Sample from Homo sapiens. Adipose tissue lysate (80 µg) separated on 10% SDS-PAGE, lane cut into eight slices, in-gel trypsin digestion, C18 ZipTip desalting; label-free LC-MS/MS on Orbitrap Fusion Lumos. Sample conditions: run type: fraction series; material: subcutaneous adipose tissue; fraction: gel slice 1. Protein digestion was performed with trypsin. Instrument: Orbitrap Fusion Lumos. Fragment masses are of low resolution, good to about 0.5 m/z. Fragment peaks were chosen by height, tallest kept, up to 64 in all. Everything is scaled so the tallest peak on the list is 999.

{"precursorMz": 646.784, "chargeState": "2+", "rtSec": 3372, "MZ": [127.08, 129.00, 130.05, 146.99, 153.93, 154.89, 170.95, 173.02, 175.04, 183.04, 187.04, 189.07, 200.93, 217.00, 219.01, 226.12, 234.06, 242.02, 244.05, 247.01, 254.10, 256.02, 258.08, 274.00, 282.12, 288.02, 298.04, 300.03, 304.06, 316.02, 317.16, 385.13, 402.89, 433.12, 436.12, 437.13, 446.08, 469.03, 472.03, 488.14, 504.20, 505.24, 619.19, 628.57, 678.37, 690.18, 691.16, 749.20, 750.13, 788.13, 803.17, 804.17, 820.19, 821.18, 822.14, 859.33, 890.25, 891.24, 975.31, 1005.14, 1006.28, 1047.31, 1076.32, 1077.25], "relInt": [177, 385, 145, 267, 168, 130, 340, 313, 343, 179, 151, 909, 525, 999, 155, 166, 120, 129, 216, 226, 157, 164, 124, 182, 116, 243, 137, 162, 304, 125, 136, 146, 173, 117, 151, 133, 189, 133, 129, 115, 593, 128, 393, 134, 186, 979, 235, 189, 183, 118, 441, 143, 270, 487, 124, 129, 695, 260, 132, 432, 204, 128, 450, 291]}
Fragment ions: 146.99: y(1) +K, 890.25: y(7), 1076.32: y(9) +GE, 217.00: b(2) +ES, 274.00: b(3) +G, 402.89: b(4) +E, 749.20: b(7) +KM(ox)A, 129.00: y(1)-H2O, 258.08: y(2)-H2O, 256.02: b(3)-H2O, 385.13: b(4)-H2O, 189.07: a(2), 891.24: y(7) iso1, 1077.25: y(9) iso1
Call: ESGEKM(ox)AHMEK, 0.70; ESGEKMAHM(ox)EK, 0.25